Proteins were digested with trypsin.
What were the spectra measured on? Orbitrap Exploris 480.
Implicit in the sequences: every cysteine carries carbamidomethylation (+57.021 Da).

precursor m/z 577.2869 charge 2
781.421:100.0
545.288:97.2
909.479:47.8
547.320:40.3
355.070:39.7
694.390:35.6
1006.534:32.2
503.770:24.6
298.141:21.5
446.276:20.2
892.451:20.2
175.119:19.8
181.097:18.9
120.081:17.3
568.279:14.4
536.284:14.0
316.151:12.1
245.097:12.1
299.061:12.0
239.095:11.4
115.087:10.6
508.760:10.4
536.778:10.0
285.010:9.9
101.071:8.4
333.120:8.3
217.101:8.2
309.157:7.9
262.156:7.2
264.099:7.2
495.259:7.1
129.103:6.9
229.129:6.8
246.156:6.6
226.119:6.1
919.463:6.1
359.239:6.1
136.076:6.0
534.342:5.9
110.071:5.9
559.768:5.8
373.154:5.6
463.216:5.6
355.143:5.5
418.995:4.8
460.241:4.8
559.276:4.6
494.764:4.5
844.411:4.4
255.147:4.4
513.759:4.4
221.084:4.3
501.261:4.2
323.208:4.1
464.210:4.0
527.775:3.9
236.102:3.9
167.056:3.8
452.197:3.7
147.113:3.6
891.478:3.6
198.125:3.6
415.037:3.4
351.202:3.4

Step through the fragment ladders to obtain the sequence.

Neutral precursor mass: 1152.559 Da, from m/z 577.2869 at charge 2+.

Take water plus a proton (19.018) as the start and read the y series from the C-terminus:
y1 175.119: +156.101 = R
y2 246.156: +71.037 = A
y3 359.239: +113.083 = L/I
y4 446.276: +87.037 = S
y5 547.320: +101.044 = T
y6 694.390: +147.070 = F
y7 781.421: +87.031 = S
y8 909.479: +128.058 = Q
y9 1006.534: +97.055 = P
From the final y ion to the full peptide (MH+): 147.03 = M(+15.99)

b-ion series, N-terminus onward, starting at 1.007 (a proton):
b2 245.097: +244.090 = a mass that would fit M(+15.99) + P
b3 373.154: +128.057 = Q

Answer: the peptide is M[+15.9949]PQSFTSIAR, with calculated mass 1152.560 Da. The mass differences alone cannot distinguish L from I.

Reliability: 99%
Ion assignments:
- 175.119: y1
- 246.156: y2
- 359.239: y3
- 446.276: y4
- 547.320: y5
- 694.390: y6
- 781.421: y7
- 909.479: y8
- 1006.534: y9
- 503.770: y9++
- 245.097: b2
- 373.154: b3
- 229.129: y2-NH3
- 892.451: y8-NH3
- 494.764: y9-H2O++
- 495.259: y9-NH3++
- 181.097: b2-CH4SO
- 309.157: b3-CH4SO
- 355.143: b3-H2O
- 217.101: a2
- 545.288: precursor-CH4SO++
- 568.279: precursor-H2O++
- 198.125: internal PQ-CO
- 226.119: internal PQ
- 101.071: imm. Q
- 120.081: imm. F